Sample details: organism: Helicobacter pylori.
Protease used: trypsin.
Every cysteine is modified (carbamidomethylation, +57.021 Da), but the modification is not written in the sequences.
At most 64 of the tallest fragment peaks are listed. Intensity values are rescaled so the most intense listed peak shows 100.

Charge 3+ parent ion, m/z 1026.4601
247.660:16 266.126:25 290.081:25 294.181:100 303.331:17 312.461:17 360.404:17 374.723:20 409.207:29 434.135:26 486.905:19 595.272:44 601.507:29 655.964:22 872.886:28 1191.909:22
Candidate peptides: {"SGECELQDMTHLTGVEHQPYAVADDFK": 0.60}
Peaks accounted for: 294.18 y2 +FK, 409.21 y3 +D, 595.27 y5 +AD, 434.14 b4, 266.13 internal-HQ, 290.08 internal-EC